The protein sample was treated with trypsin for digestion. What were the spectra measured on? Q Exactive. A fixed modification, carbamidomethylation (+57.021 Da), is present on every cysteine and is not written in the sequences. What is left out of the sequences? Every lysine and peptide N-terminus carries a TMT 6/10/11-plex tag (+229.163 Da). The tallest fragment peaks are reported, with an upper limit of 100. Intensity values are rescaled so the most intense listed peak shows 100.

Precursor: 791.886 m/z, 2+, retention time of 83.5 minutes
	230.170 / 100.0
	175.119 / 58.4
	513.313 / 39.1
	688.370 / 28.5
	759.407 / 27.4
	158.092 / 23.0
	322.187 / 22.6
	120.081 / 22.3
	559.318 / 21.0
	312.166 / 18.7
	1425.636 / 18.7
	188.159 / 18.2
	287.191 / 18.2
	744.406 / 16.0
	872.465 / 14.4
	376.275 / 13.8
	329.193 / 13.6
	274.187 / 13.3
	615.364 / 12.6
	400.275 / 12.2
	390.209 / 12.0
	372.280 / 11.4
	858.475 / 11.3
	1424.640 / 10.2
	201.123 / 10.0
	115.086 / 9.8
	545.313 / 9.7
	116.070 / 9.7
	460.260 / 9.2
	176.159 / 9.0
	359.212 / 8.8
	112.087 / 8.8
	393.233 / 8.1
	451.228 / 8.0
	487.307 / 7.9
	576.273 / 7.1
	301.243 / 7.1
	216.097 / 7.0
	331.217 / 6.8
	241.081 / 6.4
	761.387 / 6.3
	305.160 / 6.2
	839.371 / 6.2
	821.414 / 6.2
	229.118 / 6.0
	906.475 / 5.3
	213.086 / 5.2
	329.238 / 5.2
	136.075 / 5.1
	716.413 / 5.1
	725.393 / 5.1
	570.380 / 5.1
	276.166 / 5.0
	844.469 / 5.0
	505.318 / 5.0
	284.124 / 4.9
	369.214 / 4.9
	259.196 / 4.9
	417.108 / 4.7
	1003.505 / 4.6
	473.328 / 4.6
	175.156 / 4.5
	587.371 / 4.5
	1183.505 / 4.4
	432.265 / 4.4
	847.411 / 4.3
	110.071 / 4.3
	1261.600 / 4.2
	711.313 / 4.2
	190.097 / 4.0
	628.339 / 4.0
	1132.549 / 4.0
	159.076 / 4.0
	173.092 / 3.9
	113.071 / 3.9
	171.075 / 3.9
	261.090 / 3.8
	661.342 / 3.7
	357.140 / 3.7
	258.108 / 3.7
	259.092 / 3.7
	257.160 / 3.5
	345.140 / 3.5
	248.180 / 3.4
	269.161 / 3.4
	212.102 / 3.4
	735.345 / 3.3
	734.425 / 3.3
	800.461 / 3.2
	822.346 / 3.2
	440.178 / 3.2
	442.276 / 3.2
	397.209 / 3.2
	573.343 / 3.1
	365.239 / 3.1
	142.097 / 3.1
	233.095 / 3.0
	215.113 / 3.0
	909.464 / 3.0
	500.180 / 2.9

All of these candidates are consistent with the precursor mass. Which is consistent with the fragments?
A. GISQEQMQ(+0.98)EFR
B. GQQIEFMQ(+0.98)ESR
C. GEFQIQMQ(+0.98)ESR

Answer: A
The counts of b and y ions that match are 15 for A, 2 for B and 2 for C.

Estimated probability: 90%
Ions assigned:
Imm-R-17: 112.09
Imm-F: 120.08
y1-17: 158.09
y1: 175.12
tag ion: 230.17
a1: 259.20
b1: 287.19
y2-17: 305.16
y2: 322.19
int(SQE): 345.14
a2: 372.28
b2: 400.28
y3: 451.23
b3: 487.31
a4: 587.37
b4: 615.36
y5: 711.31
a5: 716.41
b5: 744.41
y6-17: 822.35
y6: 839.37
a6: 844.47
b6: 872.47
b7: 1003.51
b8: 1132.55
y9: 1183.51
b9: 1261.60